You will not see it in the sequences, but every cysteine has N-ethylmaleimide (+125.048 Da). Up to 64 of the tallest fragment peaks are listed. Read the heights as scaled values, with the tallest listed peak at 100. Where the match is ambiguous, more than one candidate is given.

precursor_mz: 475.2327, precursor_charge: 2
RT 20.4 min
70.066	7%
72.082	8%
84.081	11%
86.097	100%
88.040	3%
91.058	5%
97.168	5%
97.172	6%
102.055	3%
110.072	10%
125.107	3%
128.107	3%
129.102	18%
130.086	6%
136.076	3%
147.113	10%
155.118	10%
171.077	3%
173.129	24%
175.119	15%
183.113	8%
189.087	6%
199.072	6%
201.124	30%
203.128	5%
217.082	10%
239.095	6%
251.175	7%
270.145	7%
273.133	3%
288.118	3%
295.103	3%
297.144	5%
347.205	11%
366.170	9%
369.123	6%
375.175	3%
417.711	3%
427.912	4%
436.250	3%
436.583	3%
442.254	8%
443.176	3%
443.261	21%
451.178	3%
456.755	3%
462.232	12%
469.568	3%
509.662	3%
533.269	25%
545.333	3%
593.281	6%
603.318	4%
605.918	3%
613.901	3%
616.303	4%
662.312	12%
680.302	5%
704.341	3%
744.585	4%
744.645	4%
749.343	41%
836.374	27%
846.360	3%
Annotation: y1 175.12, y3 347.21, y4 462.23, y5 533.27, y6 662.31, y7 749.34, y7^2+ 375.18, y8 836.37, b2 201.12, y7-H2O^2+ 366.17, b2-H2O 183.11, b3-H2O 270.15, a2 173.13, int. SE-CO 189.09, int. SE-H2O 199.07, int. SE 217.08, int. SEA 288.12, immonium L/I 86.10, immonium D 88.04, immonium E 102.06
Top hit: LSSEADATR
Estimated confidence: high, 99%
Could also be: none found
Error: -0.4 ppm; Intensity explained: 59%; Bond coverage: 7 of 8; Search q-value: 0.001; Taxon: Drosophila melanogaster; Residues whose order the peaks leave open: A7-T8

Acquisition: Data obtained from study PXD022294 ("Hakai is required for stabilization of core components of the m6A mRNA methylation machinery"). Biological source: Drosophila melanogaster. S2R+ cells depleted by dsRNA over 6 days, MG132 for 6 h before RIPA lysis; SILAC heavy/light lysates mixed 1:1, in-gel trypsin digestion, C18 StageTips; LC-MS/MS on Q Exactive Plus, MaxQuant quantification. Sample details: strain: S2R+; material: cells; genotype: control knockdown (lacZ dsRNA). The protease here was trypsin. The peptide ions were fragmented by HCD; the mass spectrometer was Q Exactive Plus.